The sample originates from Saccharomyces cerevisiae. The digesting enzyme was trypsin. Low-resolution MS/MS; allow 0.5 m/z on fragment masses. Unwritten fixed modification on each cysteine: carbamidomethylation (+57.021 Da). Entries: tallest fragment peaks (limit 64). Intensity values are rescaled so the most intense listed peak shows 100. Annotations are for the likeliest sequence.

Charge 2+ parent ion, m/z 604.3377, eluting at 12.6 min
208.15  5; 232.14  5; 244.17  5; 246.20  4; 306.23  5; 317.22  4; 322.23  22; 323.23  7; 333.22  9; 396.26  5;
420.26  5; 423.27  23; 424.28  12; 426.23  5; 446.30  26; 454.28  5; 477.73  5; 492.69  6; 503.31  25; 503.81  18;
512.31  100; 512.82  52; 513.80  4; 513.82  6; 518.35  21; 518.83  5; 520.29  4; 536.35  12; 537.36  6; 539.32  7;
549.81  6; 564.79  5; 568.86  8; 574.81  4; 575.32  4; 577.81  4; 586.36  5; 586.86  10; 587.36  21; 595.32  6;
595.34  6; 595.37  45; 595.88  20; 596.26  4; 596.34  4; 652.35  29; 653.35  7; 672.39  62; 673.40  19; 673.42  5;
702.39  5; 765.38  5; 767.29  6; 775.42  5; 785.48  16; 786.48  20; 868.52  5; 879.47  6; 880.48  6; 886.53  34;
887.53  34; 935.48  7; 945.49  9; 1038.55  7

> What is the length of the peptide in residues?
11 residues long.

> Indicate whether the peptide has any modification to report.
Negative.

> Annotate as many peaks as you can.
y3 +GEK (333.22), y4 +I (446.30), y5 +E (575.32), y6 +P (672.39), y7 +I (785.48), y8 +T (886.53), y9²⁺ +H (512.31), y10²⁺ +I (568.86), b3 +AIH (322.23), b4 +T (423.27), b5 +I (536.35), y8-H2O (868.52), y9-H2O²⁺ (503.31), b5-H2O (518.35), precursor-H2O²⁺ (595.37), y6+i (673.40)

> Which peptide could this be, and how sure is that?
AIHTIPEIGEK - near certain, 99%

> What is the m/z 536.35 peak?
m/z 536.35 represents b5, namely the first 5 residues (AIHTI), charge 1+.